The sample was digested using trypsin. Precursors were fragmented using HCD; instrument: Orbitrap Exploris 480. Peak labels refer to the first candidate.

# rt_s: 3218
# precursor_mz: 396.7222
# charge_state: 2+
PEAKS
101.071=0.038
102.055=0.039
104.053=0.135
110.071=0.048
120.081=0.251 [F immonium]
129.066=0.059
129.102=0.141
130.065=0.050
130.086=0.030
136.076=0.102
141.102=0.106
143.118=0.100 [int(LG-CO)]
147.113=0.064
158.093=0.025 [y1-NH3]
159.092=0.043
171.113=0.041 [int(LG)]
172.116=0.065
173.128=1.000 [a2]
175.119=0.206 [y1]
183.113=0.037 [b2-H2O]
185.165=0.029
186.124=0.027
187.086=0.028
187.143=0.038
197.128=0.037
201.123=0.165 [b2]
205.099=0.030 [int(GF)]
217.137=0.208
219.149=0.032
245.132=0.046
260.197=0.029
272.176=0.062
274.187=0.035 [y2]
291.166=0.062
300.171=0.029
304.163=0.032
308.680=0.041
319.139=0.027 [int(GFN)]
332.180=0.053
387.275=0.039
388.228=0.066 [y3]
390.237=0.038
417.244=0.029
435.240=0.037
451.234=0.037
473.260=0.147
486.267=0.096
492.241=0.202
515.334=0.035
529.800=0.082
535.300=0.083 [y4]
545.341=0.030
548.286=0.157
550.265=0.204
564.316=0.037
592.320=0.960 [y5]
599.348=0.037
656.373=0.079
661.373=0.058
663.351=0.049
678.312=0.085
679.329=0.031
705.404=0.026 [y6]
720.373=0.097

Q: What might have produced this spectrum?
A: SLGFNVR (confidence 0.99)

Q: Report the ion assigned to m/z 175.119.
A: The peak at m/z 175.119 is the ion y1, which here means the last residue (R), charge 1+.

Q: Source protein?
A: SusC/RagA family TonB-linked outer membrane protein (DWZ32_19145, A0A3E4L0X7, Bacteroides intestinalis), residues 1105 to 1111; the same sequence is also encoded elsewhere (other genes: 4).

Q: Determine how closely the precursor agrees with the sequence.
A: Theoretical m/z 396.7218; mass error +1.1 ppm.